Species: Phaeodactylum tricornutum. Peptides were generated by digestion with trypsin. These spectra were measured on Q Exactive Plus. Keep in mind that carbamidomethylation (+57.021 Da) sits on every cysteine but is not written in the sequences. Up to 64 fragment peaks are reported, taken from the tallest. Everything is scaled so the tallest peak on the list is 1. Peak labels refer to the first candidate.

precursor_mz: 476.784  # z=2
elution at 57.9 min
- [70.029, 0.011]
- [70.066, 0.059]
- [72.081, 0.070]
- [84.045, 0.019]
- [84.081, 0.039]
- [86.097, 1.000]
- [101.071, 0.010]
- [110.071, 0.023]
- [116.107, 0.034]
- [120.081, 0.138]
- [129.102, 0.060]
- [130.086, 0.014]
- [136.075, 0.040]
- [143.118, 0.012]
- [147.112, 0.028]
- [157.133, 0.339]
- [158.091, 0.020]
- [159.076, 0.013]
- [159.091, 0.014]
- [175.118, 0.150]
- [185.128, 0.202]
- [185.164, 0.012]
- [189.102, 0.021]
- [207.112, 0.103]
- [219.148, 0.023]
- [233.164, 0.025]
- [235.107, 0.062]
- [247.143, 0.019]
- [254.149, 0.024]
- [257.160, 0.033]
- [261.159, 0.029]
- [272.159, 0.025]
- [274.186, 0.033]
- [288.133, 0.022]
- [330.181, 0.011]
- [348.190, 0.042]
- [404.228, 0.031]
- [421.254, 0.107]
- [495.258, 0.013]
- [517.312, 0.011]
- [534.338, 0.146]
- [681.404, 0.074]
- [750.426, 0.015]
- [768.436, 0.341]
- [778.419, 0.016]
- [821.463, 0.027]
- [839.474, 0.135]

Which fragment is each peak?
mz,ion
175.12,y1 +R
274.19,y2 +V
421.25,y3 +F
534.34,y4 +L
681.40,y5 +F
768.44,y6 +S
839.47,y7 +A
185.13,b2 +LA
272.16,b3 +S
158.09,y1-17
257.16,y2-17
404.23,y3-17
517.31,y4-17
750.43,y6-18
821.46,y7-18
254.15,b3-18
157.13,a2
159.08,int AS
207.11,int SF-28
219.15,int FV-28
233.16,int FL-28
235.11,int SF
247.14,int FV
261.16,int FL
330.18,int SFL-18
348.19,int SFL
495.26,int SFLF
72.08,imm V
86.10,imm L/I
120.08,imm F

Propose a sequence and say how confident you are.
LASFLFVR (secure)